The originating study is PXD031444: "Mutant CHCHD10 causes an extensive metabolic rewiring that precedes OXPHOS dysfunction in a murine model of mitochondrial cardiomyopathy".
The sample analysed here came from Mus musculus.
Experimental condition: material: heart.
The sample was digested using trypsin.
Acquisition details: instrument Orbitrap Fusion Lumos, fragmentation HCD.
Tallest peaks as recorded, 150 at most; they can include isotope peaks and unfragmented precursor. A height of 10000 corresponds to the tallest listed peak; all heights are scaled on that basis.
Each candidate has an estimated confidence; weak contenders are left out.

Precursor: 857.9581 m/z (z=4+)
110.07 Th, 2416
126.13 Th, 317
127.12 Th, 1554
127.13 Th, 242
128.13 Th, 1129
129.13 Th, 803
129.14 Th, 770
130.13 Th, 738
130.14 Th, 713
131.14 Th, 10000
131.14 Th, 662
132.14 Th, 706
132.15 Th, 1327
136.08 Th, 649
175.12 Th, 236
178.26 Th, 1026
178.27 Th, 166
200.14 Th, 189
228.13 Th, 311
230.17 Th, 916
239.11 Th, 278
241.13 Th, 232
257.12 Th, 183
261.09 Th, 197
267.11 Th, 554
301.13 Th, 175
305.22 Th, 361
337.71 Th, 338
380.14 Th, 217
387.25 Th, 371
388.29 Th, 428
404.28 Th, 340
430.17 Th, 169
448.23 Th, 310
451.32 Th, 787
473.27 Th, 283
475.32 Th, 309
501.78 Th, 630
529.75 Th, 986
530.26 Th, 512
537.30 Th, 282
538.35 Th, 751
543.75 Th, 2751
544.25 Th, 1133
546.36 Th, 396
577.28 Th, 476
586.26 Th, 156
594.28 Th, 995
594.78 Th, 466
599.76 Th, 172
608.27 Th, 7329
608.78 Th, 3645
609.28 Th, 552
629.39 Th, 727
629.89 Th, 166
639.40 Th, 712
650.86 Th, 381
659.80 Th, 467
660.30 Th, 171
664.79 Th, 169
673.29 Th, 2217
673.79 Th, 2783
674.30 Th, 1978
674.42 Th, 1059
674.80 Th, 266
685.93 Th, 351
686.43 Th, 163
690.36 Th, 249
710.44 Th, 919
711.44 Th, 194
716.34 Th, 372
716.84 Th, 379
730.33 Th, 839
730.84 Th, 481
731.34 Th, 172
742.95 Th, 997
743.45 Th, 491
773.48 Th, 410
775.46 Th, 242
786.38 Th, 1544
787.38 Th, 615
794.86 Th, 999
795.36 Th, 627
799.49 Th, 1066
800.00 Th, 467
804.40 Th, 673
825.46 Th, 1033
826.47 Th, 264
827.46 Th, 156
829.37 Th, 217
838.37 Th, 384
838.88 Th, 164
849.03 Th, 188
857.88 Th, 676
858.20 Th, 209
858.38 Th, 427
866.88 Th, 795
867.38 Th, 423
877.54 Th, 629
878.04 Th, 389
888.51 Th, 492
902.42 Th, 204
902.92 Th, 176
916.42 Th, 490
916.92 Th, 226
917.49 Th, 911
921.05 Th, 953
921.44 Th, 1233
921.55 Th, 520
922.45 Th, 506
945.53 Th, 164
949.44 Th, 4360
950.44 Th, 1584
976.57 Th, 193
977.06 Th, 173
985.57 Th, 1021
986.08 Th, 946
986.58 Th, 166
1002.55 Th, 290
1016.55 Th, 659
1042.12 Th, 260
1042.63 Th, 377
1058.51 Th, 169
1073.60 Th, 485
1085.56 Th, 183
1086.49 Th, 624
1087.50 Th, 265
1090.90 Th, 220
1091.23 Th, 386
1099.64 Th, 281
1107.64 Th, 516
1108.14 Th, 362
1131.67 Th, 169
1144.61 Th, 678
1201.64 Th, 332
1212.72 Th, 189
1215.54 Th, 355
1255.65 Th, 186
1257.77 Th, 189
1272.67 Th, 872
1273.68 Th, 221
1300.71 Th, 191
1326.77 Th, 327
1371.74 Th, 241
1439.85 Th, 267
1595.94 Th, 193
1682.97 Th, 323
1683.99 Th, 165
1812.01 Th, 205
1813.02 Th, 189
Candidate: TREGNDLYHEMIESGVINLK[TMTpro]DATSK[TMTpro] (prob. 99%)
Precursor mass error: +3.8 ppm; Bond coverage: 19 of 24
Fragment assignments: 131.14 is reporter, 608.27 is b10²⁺, 949.44 is b8, 608.78 is b10²⁺ isotope, 673.79 is b11²⁺, 543.75 is b9²⁺, 110.07 is imm(H), 673.29 is b6, 674.30 is b11²⁺ isotope, 950.44 is b8 isotope, 127.12 is reporter, 786.38 is b7, 132.15 is reporter, 921.44 is a8, 544.25 is b9²⁺ isotope, 128.13 is reporter, 799.49 is y9²⁺, 825.46 is y5, 985.57 is y13²⁺, 794.86 is b13²⁺, 742.95 is y8²⁺, 921.05 is y12²⁺, 986.08 is y13²⁺ isotope, 710.44 is y4, 730.33 is b12²⁺, 129.13 is reporter, 866.88 is b15²⁺, 451.32 is y1, 129.14 is reporter, 538.35 is y2, 130.13 is reporter, 629.39 is y6²⁺, 130.14 is reporter, 639.40 is y3, 132.14 is reporter, 131.14 is reporter, 136.08 is imm(Y), 877.54 is y11²⁺, 795.36 is b13²⁺ isotope, 1086.49 is b9, 787.38 is b7 isotope, 267.11 is int(HE), 609.28 is b10²⁺ 2nd isotope, 921.55 is y12²⁺ isotope, 1107.64 is y15²⁺, 922.45 is a8 isotope, 743.45 is y8²⁺ isotope, 916.42 is b16²⁺, 730.84 is b12²⁺ isotope, 800.00 is y9²⁺ isotope, 867.38 is b15²⁺ isotope, 878.04 is y11²⁺ isotope, 838.37 is b14²⁺, 1108.14 is y15²⁺ isotope, 305.22 is whole tag, 1215.54 is b10, 685.93 is y7²⁺, 126.13 is reporter, 228.13 is int(IN), 239.11 is int(HE-CO), 674.80 is b11²⁺ 2nd isotope, 1087.50 is b9 isotope, 826.47 is y5 isotope, 1042.12 is y14²⁺, 127.13 is reporter, 775.46 is int(NLK[TMTpro]D), 241.13 is b2-NH3, 916.92 is b16²⁺ isotope, 829.37 is b14-H2O²⁺, 261.09 is int(EM), 711.44 is y4 isotope, 976.57 is y13-H2O²⁺, 200.14 is int(IN-CO), 1257.77 is y6, 849.03 is y10²⁺, 301.13 is int(YH), 599.76 is b10-NH3²⁺, 731.34 is b12²⁺ 2nd isotope, 1058.51 is a9, 664.79 is b11-H2O²⁺, 430.17 is int(YHE), 986.58 is y13²⁺ 2nd isotope, 629.89 is y6²⁺ isotope, 838.88 is b14²⁺ isotope, 686.43 is y7²⁺ isotope, 827.46 is y17³⁺